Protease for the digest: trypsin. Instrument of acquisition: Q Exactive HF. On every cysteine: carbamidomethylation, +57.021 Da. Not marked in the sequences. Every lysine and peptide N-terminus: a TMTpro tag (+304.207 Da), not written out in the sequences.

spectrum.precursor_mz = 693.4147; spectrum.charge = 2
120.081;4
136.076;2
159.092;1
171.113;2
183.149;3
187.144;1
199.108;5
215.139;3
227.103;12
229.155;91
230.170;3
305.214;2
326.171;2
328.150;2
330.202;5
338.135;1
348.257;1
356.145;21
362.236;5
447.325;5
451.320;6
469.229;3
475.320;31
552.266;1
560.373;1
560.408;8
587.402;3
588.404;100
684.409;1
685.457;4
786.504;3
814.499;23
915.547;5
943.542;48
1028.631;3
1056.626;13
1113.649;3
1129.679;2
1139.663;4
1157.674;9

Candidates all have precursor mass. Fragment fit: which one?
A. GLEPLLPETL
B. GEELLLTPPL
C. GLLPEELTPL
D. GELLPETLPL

C: GLLPEELTPL. Totals of matched b and y ions: 3 for A, 3 for B, 10 for C and 5 for D.

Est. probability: 0.99
Explained peaks: internal TP-CO at 171.113; internal LT-CO at 187.144; internal TP at 199.108; internal LT at 215.139; internal PE at 227.103; y2 at 229.155; intact tag at 305.214; y3 at 330.202; internal PEE-H2O at 338.135; internal PEE at 356.145; b1 at 362.236; a2 at 447.325; internal LPEE at 469.229; b2 at 475.320; a3 at 560.408; b3 at 588.404; p-H2O²⁺ at 684.409; b4 at 685.457; a5 at 786.504; b5 at 814.499; a6 at 915.547; b6 at 943.542; a7 at 1028.631; b7 at 1056.626; a8 at 1129.679; b8-H2O at 1139.663; b8 at 1157.674